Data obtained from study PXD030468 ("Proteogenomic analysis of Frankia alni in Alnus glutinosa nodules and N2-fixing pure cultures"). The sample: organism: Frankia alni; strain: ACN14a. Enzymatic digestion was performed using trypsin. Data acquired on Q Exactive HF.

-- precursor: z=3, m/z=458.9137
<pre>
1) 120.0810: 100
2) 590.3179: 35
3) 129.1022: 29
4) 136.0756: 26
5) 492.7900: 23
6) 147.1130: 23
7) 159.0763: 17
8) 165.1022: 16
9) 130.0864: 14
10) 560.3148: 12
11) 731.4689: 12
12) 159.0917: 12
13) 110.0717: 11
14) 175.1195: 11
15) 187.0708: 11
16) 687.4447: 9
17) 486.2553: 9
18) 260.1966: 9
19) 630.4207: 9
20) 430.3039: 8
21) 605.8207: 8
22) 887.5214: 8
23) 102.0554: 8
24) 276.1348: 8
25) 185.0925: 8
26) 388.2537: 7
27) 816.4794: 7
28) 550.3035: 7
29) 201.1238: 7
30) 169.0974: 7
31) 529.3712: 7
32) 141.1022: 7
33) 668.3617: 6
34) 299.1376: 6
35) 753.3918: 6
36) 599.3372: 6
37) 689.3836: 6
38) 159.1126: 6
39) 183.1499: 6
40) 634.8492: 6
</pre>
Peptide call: FQDPAEADKLLK (confident)
Mods: none | Calculated monoisotopic mass: 1373.7191 Da | Matched intensity: 53% | Neutral mass: 1373.719 Da | Residues the ladder does not order: F1-Q2, A7-L10
Peak assignments: 102.0554 (imm E), 120.0810 (imm F), 129.1022 (y1-H2O+), 130.0864 (y1-NH3+), 141.1022 (internal-PA-CO), 147.1130 (y1+), 159.0763 (internal-AD-CO), 169.0974 (internal-PA), 187.0708 (internal-AD), 260.1966 (y2+), 276.1348 (b2+), 492.7900 (y9++), 550.3035 (y10++), 687.4447 (y6+), 816.4794 (y7+), 887.5214 (y8+)